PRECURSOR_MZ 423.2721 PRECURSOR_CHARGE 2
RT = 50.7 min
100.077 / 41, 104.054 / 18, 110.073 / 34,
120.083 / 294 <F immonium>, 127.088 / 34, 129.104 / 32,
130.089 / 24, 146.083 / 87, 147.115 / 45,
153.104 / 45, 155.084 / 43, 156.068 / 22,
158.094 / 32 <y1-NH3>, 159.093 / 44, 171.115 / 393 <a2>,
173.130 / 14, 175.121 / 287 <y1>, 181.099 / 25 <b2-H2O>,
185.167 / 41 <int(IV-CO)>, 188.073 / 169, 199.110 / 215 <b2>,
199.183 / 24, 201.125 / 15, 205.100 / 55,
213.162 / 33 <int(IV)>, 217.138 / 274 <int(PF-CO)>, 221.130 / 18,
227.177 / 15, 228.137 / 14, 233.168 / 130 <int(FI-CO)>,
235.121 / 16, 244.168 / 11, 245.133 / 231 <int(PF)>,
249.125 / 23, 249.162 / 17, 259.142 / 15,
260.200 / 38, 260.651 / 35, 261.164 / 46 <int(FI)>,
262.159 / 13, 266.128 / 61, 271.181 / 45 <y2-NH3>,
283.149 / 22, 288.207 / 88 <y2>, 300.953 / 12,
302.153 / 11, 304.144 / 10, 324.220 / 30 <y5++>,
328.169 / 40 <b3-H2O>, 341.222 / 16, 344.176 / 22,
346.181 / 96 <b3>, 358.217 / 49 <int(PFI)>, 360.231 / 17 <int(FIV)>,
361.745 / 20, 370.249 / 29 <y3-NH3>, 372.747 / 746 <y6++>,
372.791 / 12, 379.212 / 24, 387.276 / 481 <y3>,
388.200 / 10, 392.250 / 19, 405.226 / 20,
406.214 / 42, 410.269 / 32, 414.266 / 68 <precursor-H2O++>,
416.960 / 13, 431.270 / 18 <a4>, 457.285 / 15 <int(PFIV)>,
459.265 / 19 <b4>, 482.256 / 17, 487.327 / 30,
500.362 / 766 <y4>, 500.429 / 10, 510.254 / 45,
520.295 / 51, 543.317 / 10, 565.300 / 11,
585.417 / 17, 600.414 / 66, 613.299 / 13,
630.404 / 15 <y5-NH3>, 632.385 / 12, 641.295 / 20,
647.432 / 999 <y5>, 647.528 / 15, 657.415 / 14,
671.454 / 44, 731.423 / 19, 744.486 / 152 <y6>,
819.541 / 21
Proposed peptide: TPFIVLR
Confidence: 99%
Modifications: none; Theoretical neutral mass: 844.5171 Da; Mass error: +14.9 ppm; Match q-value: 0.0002; Measured neutral mass: 844.530 Da

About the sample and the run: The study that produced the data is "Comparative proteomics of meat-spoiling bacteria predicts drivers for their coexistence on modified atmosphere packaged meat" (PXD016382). Recorded for this sample: material: bacterial cells; medium: meat simulation medium; time: exponential growth phase. Proteolytic enzyme: trypsin. Fragmentation: HCD; instrument: Q Exactive HF-X.